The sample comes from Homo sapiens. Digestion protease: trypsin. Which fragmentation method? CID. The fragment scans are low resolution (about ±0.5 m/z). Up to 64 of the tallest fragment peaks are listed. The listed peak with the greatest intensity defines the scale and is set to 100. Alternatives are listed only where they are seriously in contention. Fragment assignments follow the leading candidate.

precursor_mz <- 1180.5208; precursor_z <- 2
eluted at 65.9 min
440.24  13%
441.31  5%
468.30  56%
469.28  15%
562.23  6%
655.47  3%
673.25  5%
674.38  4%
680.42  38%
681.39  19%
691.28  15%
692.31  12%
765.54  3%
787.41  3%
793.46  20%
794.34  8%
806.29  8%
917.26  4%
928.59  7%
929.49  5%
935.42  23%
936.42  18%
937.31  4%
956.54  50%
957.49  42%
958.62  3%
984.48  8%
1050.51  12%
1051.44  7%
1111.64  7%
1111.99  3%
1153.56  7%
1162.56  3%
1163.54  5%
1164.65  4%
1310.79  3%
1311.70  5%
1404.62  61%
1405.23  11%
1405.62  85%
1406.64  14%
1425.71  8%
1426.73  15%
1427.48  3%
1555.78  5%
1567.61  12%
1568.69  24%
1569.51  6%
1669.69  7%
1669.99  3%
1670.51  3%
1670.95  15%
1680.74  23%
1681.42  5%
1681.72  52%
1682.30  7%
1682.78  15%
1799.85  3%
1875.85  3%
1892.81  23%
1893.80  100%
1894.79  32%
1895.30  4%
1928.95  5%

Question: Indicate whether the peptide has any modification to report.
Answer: Yes, a TMTpro tag on the N-terminus.

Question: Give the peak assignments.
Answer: a1 440.24; b1 468.30; b1 isotope 469.28; y4 562.23; y5-H2O 673.25; b3 680.42; b3 isotope 681.39; y5 691.28; a4 765.54; b4 793.46; b4 isotope 794.34; y6 806.29; a5 928.59; y7 935.42; b5 956.54; y8 1050.51; y8 isotope 1051.44; a7 1153.56; y9-NH3 1162.56; b7-H2O 1163.54; b8 1310.79; y11 1404.62; b9 1425.71; y12 1567.61; b11 1669.69; y13 1680.74; y15-NH3 1875.85; y15 1892.81

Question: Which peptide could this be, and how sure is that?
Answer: [TMTpro]-YPDLYPQEDEDEEEER (99%)

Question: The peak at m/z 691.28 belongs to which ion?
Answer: The peak at m/z 691.28 is the ion y5, which here means the last 5 residues (EEEER), charge 1+.

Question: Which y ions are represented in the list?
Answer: y4, y5, y6, y7, y8, y11, y12, y13 and y15.

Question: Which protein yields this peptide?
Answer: Mitochondrial intermembrane space import and assembly protein 40 (CHCHD4, Q8N4Q1), residues 101 to 116.

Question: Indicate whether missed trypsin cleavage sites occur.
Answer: None were missed.